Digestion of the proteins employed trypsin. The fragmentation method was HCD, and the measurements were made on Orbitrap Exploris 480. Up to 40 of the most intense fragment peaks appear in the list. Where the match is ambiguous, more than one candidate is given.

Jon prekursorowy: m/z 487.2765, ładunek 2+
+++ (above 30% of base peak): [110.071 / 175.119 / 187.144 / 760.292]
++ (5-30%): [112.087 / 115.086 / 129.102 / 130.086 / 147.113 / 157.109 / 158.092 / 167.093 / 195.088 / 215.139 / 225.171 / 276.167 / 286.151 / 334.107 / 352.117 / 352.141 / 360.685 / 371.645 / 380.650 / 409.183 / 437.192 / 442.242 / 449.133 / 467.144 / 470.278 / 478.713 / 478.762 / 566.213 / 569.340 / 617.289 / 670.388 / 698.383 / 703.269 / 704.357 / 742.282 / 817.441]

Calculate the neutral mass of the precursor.
The calculation (m/z − 1.00728) × 2 returns 972.538 Da.

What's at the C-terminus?
The residue is arginine (R).

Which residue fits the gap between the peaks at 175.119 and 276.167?
Here the gap is 101.048, a match for threonine (T) with its residue mass of 101.048.

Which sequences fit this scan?
RIIGEETR (confidence 99%)

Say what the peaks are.
112.087 immonium R-NH3 | 157.109 y1-H2O | 158.092 y1-NH3 | 175.119 y1 | 276.167 y2 | 478.762 p-NH3++ | 569.340 b5 | 670.388 a6 | 698.383 b6 | 704.357 y6 | 817.441 y7

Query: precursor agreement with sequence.
The calculated m/z is 487.2749, so the error is +3.3 ppm.

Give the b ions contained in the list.
b5 and b6.

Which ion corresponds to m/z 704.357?
The signal at m/z 704.357 corresponds to y6, namely the last 6 residues (IGEETR), charge 1+.